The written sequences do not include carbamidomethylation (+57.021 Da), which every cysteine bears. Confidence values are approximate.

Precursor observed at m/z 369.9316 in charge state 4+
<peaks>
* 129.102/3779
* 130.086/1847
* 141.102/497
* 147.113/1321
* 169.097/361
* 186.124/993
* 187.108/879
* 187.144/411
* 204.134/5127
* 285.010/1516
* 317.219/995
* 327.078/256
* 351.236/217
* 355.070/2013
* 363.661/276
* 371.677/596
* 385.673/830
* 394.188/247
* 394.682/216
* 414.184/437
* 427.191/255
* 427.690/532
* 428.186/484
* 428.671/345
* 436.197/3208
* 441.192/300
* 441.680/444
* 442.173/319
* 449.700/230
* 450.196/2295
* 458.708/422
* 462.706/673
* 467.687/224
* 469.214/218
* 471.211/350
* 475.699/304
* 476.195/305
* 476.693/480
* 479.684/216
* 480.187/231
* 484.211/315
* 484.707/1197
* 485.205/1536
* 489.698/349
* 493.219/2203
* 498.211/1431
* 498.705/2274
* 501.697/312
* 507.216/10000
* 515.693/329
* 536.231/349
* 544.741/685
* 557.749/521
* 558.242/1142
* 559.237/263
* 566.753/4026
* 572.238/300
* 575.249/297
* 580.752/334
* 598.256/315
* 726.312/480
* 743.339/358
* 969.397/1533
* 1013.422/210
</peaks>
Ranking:
- LTIFEQENFLGK and a calcium ion in place of two protons (+37.947 Da), position not fixed by the fragments - possible, 40%
Observed mass: 1475.697 Da
Annotated peaks:
* 129.102 = y1-H2O
* 130.086 = y1-NH3
* 147.113 = y1
* 186.124 = y2-H2O
* 187.108 = y2-NH3
* 187.144 = a2
* 204.134 = y2
* 317.219 = y3
* 575.249 = y9++
* 1013.422 = b8

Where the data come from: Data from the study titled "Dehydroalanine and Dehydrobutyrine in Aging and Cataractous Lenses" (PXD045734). Organism of origin: Homo sapiens. Sample conditions: material: lens fiber cells; extract: urea-insoluble fraction. Digestion enzyme: trypsin. The peptide ions were fragmented by HCD; the mass spectrometer was Q Exactive.